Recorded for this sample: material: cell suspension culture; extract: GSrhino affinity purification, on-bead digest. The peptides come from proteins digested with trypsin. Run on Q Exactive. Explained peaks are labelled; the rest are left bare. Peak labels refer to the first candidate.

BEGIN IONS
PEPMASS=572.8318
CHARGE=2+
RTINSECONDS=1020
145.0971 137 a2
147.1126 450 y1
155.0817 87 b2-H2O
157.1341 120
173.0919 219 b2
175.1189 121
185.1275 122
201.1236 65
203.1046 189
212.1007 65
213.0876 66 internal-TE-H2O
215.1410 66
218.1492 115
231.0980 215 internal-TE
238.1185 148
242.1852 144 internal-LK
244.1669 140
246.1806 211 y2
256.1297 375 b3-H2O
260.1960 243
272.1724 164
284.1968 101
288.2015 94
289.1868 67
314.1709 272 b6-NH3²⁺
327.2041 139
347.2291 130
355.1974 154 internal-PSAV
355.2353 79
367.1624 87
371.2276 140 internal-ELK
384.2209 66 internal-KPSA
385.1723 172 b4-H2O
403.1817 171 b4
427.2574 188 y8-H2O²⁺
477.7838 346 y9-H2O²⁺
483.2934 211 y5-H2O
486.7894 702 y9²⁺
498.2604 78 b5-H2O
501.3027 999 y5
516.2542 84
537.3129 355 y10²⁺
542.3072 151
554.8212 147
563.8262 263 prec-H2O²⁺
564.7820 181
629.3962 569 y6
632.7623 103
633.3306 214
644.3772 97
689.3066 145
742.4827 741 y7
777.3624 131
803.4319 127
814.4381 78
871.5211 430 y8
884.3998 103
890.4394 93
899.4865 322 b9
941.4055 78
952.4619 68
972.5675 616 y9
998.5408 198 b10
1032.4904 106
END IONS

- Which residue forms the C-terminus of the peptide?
  Lysine, symbol K.

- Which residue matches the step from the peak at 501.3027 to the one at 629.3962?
  The residue mass of lysine (K) is 128.0950, which matches the gap of 128.0935.

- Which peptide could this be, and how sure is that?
  ATTELKPSAVK
Est. probability: 99%
Runners-up: none close

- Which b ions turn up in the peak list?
  b2, b4, b9 and b10.